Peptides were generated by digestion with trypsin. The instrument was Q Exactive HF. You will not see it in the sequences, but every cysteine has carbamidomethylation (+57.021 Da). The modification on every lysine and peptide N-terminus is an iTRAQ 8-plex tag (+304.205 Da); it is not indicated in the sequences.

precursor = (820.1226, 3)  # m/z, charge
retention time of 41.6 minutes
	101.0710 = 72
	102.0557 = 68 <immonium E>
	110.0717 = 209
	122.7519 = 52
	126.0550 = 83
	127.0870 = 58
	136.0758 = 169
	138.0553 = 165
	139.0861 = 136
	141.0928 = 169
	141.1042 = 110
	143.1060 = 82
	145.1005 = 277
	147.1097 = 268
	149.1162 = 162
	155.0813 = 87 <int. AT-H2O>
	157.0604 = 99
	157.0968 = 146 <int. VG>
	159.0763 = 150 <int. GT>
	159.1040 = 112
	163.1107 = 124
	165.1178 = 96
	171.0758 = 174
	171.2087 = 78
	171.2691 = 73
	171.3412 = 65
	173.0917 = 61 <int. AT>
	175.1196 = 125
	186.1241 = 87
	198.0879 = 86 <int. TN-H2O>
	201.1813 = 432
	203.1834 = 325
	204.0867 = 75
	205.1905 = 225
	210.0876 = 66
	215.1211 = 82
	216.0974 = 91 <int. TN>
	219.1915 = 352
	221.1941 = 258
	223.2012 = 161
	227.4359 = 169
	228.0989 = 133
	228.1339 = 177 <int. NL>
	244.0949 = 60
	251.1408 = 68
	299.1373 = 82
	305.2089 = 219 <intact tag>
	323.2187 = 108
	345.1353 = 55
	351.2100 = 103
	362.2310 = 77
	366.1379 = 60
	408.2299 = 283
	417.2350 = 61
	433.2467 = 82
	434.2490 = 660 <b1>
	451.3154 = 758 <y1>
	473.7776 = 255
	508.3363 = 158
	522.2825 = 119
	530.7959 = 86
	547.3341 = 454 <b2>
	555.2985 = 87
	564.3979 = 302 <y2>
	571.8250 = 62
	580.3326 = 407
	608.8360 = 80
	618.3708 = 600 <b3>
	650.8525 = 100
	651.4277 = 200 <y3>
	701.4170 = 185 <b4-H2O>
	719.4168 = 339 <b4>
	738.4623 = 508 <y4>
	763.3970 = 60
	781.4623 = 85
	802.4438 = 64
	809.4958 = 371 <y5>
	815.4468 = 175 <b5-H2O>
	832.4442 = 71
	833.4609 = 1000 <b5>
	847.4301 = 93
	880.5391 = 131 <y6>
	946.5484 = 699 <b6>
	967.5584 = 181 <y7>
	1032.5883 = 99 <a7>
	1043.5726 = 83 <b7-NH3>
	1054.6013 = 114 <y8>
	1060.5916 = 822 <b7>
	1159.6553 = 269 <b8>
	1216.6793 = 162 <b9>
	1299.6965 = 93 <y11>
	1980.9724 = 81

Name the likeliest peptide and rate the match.
ELATNLNVGTSSSAASSLK
Confidence: 99%